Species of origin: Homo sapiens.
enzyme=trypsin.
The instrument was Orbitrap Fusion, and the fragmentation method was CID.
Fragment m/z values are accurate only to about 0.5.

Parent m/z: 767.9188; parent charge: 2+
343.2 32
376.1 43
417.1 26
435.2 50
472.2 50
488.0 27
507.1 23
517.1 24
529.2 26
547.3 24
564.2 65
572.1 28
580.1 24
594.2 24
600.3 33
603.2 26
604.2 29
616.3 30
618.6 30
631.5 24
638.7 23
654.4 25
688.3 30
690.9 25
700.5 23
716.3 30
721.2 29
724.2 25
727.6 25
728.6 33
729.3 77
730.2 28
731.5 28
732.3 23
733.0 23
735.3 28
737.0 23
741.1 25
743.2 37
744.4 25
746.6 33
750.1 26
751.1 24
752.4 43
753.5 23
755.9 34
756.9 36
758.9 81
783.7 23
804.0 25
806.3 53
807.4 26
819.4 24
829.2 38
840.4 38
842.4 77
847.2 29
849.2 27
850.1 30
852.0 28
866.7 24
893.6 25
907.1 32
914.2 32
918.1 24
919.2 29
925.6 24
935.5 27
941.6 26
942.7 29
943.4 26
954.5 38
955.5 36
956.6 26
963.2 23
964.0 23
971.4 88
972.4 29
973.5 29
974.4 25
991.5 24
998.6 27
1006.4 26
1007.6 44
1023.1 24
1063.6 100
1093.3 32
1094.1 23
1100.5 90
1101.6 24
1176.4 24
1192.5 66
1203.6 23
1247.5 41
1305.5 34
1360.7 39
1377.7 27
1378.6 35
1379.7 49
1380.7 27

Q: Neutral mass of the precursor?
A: Take the m/z, subtract 1.00728, multiply what remains by 2, and you get 1533.823 Da.

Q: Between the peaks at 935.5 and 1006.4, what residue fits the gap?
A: Difference 70.9, in line with alanine (A) (residue mass 71.0).

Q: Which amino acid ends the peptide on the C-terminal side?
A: R, that is, arginine.

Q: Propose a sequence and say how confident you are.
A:
- [+229.1629]-LEGAEIEEFLR, probability 99%

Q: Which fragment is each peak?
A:
b1	343.2
y3	435.2
b2	472.2
b3	529.2
y4	564.2
b4	600.3
b5	729.3
b5 13C	730.2
p-H2O 2+	758.9
y6	806.3
y6 13C	807.4
b6	842.4
y7	935.5
b7	971.4
b7 13C	972.4
y8	1006.4
y9	1063.6
b8	1100.5
b8 13C	1101.6
y10	1192.5
b9	1247.5
b10	1360.7

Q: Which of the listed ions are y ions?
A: y3, y4, y6, y7, y8, y9 and y10.